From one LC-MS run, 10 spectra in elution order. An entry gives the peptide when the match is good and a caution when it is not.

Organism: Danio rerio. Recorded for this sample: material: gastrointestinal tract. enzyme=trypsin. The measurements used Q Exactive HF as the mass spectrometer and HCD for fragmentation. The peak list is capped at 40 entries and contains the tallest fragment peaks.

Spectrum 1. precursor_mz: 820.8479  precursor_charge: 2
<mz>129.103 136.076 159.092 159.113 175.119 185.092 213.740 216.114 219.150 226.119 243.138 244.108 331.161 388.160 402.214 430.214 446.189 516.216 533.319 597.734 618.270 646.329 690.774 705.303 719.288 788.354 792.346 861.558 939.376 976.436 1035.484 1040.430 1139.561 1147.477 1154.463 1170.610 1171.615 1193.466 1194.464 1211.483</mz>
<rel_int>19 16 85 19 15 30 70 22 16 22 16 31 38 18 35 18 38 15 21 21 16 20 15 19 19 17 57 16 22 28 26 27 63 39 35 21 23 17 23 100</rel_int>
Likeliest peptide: VSGWGNTM(ox)SSTADSN(-nh3)K, moderate
Fragment assignments: 331.161 [y3], 446.189 [y4], 618.270 [y6], 705.303 [y7], 792.346 [y8], 939.376 [y9], 1040.430 [y10], 1154.463 [y11], 1211.483 [y12], 430.214 [b4], 129.103 [y1-H2O], 388.160 [y8-NH3(2+)], 1193.466 [y12-H2O], 1194.464 [y12-NH3], 597.734 [y12-NH3(2+)], 690.774 [y13-NH3(2+)], 719.288 [y14-NH3(2+)], 226.119 [b3-H2O], 159.113 [a2], 402.214 [a4], 216.114 [internal GW-CO], 244.108 [internal GW], 159.092 [imm(W)]

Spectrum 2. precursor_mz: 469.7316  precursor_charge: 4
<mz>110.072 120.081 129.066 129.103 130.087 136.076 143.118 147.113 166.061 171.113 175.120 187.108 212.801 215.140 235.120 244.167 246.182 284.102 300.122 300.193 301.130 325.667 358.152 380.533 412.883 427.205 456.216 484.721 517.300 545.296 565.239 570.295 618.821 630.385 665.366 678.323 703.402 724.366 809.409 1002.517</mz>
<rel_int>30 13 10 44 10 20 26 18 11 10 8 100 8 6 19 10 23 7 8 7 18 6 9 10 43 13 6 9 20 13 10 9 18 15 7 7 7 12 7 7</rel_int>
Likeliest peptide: GAYHPFTH(cam)VYTPSDVK, very weak
Fragment assignments: 147.113 [y1], 246.182 [y2], 545.296 [y5], 809.409 [y7], 724.366 [y12(2+)], 129.066 [b2], 484.721 [b8(2+)], 129.103 [y1-H2O], 130.087 [y1-NH3], 300.122 [internal PSD], 110.072 [imm(H)], 120.081 [imm(F)], 136.076 [imm(Y)]

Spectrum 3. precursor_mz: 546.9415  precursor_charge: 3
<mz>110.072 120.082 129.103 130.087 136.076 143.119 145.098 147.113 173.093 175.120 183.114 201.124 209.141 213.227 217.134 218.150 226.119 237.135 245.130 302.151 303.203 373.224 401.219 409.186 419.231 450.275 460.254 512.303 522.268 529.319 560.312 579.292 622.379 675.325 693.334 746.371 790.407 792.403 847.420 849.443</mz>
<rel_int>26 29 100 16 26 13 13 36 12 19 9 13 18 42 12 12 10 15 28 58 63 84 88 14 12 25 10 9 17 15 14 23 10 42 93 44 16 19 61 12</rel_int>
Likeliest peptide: HVGDLGNVTADAS(fo)GVAK, strong
Modified residues: formylation on S13
Mass error: +1.1 ppm
Bonds covered: 11 of 16
Fragment assignments: 147.113 [y1], 218.150 [y2], 560.312 [y6], 675.325 [y7], 746.371 [y8], 847.420 [y9], 237.135 [b2], 409.186 [b4], 522.268 [b5], 579.292 [b6], 693.334 [b7], 792.403 [b8], 129.103 [y1-H2O], 130.087 [y1-NH3], 201.124 [y2-NH3], 209.141 [a2], 110.072 [imm(H)]

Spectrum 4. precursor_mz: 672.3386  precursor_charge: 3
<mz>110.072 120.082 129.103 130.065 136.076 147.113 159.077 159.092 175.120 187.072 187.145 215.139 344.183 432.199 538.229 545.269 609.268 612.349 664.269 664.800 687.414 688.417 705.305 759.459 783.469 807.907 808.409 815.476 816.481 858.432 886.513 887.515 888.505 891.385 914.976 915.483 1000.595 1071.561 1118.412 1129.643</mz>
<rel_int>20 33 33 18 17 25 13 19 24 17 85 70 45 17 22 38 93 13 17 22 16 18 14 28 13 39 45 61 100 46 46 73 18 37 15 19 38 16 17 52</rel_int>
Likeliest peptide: ADLTGM(diox)TGHGGLFLSAVAHK, very weak
Fragment assignments: 147.113 [y1], 612.349 [y6], 807.907 [y16(2+)], 858.432 [y17(2+)], 914.976 [y18(2+)], 187.072 [b2], 129.103 [y1-H2O], 159.077 [a2], 110.072 [imm(H)], 120.082 [imm(F)], 808.409 [y16(2+) 13C], 915.483 [y18(2+) 13C]

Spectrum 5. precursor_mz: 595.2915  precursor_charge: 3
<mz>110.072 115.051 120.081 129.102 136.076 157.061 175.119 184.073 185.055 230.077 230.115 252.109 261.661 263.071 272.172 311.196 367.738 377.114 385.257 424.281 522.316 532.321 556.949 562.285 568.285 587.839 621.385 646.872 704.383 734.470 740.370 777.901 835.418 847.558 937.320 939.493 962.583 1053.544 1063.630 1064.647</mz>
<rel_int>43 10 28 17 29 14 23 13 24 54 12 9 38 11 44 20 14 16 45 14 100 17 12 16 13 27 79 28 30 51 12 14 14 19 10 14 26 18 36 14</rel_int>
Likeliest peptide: NN(deam)M(ox)DTQTDIIVHLPR, moderate; alternatively N(deam)NM(ox)DTQTDIIVHLPR, very weak
The peaks do not settle the modification site.
Fragment assignments (best match): 175.119 [y1], 272.172 [y2], 385.257 [y3], 522.316 [y4], 261.661 [y4(2+)], 621.385 [y5], 311.196 [y5(2+)], 734.470 [y6], 367.738 [y6(2+)], 847.558 [y7], 424.281 [y7(2+)], 962.583 [y8], 1063.630 [y9], 532.321 [y9(2+)], 646.872 [y11(2+)], 704.383 [y12(2+)], 777.901 [y13(2+)], 835.418 [y14(2+)], 230.077 [b2], 377.114 [b3], 937.320 [b8], 587.839 [y10-NH3(2+)], 230.115 [internal TQ], 263.071 [internal N(deam)M(ox)], 110.072 [imm(H)]

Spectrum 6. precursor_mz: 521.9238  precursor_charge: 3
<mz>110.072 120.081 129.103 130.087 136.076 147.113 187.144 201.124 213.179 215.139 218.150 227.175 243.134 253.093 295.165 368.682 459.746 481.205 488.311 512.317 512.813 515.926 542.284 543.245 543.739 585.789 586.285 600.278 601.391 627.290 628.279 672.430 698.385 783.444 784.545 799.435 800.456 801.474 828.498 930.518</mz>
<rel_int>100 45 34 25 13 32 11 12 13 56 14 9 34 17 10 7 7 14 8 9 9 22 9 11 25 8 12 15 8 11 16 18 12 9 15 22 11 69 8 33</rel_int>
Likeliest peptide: HDLN(deam)FHTYGLFAK, very strong
Modified residues: deamidation on N4
Mass error: -1.4 ppm
Bonds covered: 9 of 12
Fragment assignments: 147.113 [y1], 218.150 [y2], 698.385 [y6], 799.435 [y7], 542.284 [y9(2+)], 253.093 [b2], 481.205 [b4], 628.279 [b5], 543.739 [b9(2+)], 600.278 [b10(2+)], 129.103 [y1-H2O], 130.087 [y1-NH3], 201.124 [y2-NH3], 459.746 [y8-H2O(2+)], 515.926 [parent-H2O(3+)], 110.072 [imm(H)], 120.081 [imm(F)], 136.076 [imm(Y)]

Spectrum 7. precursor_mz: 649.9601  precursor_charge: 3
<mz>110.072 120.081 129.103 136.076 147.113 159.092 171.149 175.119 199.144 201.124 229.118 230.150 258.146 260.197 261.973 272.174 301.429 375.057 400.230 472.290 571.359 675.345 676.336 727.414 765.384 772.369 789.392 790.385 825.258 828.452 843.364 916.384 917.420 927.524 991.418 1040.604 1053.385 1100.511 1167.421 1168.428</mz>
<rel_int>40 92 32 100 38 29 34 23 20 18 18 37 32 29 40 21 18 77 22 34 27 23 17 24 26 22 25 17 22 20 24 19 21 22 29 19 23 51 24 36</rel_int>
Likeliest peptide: YSGHWLGDN(deam)GANWNDIK, moderate
Fragment assignments: 147.113 [y1], 260.197 [y2], 675.345 [y5], 789.392 [y6], 916.384 [b8], 129.103 [y1-H2O], 772.369 [y6-NH3], 110.072 [imm(H)], 136.076 [imm(Y)], 159.092 [imm(W)]

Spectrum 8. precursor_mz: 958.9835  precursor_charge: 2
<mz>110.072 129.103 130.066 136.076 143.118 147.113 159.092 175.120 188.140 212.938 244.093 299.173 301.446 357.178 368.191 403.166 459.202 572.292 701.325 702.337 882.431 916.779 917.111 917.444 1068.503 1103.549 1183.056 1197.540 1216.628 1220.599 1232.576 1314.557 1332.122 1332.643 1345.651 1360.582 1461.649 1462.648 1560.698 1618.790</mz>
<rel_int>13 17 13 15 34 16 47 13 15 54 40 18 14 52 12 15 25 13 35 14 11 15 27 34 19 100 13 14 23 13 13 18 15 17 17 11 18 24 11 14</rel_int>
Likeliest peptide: (cam)-LQC(cam)LEIPILSDRDC(cam)K, weak
Fragment assignments: 147.113 [y1], 1103.549 [y9], 1216.628 [y10], 1618.790 [y13], 299.173 [b2], 459.202 [b3], 572.292 [b4], 701.325 [b5], 129.103 [y1-H2O], 143.118 [a1], 403.166 [internal C(cam)LE]

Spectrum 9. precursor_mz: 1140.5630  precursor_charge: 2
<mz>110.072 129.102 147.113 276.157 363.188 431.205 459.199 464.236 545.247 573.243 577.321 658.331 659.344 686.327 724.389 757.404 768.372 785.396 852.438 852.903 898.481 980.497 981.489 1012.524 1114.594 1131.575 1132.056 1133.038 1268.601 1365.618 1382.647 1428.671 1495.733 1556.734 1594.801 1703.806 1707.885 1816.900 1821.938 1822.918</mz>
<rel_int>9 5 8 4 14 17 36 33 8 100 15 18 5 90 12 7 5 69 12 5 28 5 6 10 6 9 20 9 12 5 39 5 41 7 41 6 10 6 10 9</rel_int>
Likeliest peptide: LGEHNIVINEGTEQFITSEK plus a sodium ion in place of a proton (+21.982 Da), site not determined, strong
Fragment assignments: 147.113 [y1], 276.157 [y2], 363.188 [y3], 464.236 [y4], 577.321 [y5], 724.389 [y6], 852.438 [y7], 981.489 [y8], 1268.601 [y11], 1382.647 [y12], 1495.733 [y13], 1594.801 [y14], 1707.885 [y15], 1821.938 [y16], 459.199 [b4], 573.243 [b5], 686.327 [b6], 785.396 [b7], 898.481 [b8], 1012.524 [b9], 1428.671 [b13], 1556.734 [b14], 1703.806 [b15], 1816.900 [b16], 129.102 [y1-H2O], 1365.618 [y12-NH3], 768.372 [b7-NH3], 431.205 [a4], 545.247 [a5], 658.331 [a6], 757.404 [a7], 1132.056 [parent-NH3(2+)], 110.072 [imm(H)]

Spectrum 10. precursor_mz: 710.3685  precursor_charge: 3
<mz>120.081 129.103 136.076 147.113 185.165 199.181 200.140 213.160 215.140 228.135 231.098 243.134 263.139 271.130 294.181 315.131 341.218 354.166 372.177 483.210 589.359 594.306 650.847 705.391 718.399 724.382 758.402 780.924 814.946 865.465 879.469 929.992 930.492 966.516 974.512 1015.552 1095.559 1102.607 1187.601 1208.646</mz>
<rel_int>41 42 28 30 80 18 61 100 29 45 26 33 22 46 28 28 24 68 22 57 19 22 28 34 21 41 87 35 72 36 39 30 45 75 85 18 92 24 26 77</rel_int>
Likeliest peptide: (fo)-ELTELGEQVKPHFEGIFK, weak
Fragment assignments: 147.113 [y1], 294.181 [y2], 974.512 [y8], 1102.607 [y9], 758.402 [y13(2+)], 814.946 [y14(2+)], 879.469 [y15(2+)], 929.992 [y16(2+)], 271.130 [b2], 372.177 [b3], 129.103 [y1-H2O], 354.166 [b3-H2O], 483.210 [b4-H2O], 243.134 [a2], 315.131 [internal GEQ], 120.081 [imm(F)], 930.492 [y16(2+) 13C]